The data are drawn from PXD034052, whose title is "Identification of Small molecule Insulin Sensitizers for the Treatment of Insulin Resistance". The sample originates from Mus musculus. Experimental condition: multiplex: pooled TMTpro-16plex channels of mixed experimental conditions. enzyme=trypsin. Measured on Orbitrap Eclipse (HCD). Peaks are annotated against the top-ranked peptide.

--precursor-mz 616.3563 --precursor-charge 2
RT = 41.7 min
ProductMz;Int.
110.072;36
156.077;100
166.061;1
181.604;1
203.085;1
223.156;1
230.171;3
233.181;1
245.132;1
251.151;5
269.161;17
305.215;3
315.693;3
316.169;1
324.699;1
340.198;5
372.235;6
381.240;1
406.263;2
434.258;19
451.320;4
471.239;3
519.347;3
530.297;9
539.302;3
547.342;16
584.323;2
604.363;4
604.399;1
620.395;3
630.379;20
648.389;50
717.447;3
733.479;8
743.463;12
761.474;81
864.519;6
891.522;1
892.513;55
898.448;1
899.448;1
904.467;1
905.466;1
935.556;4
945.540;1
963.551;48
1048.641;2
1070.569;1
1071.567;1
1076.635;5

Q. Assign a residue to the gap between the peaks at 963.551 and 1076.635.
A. With a residue mass of 113.084, leucine or isoleucine (L/I) matches the gap of 113.084.

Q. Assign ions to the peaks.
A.
110.072  immonium H
156.077  y1
203.085  MA internal
245.132  LM internal
251.151  y2-18
269.161  y2
305.215  tag ion
316.169  LMA internal
340.198  y3
406.263  a1
434.258  b1
471.239  y4
519.347  a2
547.342  b2
584.323  y5
620.395  a3
630.379  b3-18
648.389  b3
733.479  a4
743.463  b4-18
761.474  b4
864.519  a5
892.513  b5
935.556  a6
945.540  b6-18
963.551  b6
1048.641  a7
1076.635  b7

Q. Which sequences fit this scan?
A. [TMTpro]-ELTLMALH
How sure: high, 99%
Also possible: none

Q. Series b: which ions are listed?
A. b1, b2, b3, b4, b5, b6 and b7.

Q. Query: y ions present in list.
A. y1, y2, y3, y4 and y5.

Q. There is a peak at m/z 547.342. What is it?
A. m/z 547.342 is labelled b2, which refers to the first 2 residues (EL), charge 1+.

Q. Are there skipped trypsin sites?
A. No site was missed.